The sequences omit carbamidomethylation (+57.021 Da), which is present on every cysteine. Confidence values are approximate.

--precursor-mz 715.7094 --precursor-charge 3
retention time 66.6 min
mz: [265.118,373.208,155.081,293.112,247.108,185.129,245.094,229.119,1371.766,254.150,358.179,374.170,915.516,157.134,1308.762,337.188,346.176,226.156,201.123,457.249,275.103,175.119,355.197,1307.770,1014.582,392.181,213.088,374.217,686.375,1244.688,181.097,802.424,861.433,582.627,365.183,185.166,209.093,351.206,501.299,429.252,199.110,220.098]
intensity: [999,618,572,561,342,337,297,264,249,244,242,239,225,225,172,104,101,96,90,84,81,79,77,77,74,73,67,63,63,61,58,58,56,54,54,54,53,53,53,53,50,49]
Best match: EYVEPGVPM(ox)LVLETAKPEK
Estimated probability: 90%
Alternatives: none found
PTMs: oxidation on M9
Molecular formula: C97H157N21O31S
Theoretical neutral mass: 2144.1075 Da
Mass error: -0.5 ppm
Matched intensity: 71%
Bond coverage: 8 of 18
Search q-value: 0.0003
Fragment matches:
PG internal	155.081
VE-CO internal	201.123
KP internal	226.156
VE internal	229.119
PM(ox) internal	245.094
PGV internal	254.150
a2	265.118
b2-H2O	275.103
b2	293.112
y3-H2O	355.197
PM(ox)L internal	358.179
y3	373.208
b3-H2O	374.170
b3	392.181
VPM(ox)L internal	457.249
y4	501.299
y12(2+)	686.375
y7	802.424
y8	915.516
y9	1014.582
y12	1371.766

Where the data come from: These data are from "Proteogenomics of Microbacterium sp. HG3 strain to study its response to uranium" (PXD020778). Sample source (organism): Microbacterium sp. Sample conditions: strain: HG3. Proteins were proteolysed with trypsin. Analysis was carried out on Q Exactive HF.